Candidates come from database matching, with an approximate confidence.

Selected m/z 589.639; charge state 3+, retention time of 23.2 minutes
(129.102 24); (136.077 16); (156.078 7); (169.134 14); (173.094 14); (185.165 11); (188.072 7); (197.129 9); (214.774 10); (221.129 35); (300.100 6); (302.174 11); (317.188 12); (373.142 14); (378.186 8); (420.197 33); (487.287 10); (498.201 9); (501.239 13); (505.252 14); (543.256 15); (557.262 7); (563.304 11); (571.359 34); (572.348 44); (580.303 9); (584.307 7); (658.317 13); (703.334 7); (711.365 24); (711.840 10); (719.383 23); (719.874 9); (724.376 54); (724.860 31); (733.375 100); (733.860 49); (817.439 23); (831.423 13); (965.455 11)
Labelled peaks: y3 (302.174) | y14²⁺ (719.874) | b5 (557.262) | b6 (658.317) | b7²⁺ (378.186) | b14²⁺ (733.375) | b16²⁺ (831.423) | y14-NH3²⁺ (711.365) | b3-H2O²⁺ (156.078) | b14-H2O²⁺ (724.376) | b14-NH3²⁺ (724.860)
Candidate: GDRVETPVGERAPTPVS
ID confidence: probable
Other candidates: nothing close
Theoretical neutral mass: 1765.8959 Da; Matched intensity: 36%; Bonds covered: 6 of 16; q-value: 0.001; Protein: Pleckstrin homology domain-containing family O member 2 (PLEKHO2, Q8TD55); Location: 219-235; Observed mass: 1765.895 Da; Order not shown by the fragments: G1-R3, V4-E5, V8-T14, P15-V16

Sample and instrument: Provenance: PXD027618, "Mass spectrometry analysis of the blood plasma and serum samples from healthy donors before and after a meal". The sample material stems from Homo sapiens. The sample: material: blood serum; clinical group: healthy; extract: endogenous peptides (below 10 kDa ultrafiltrate, C18 desalted). Data were acquired on peptides that had not been treated with a protease. Spectrometer: Q Exactive HF.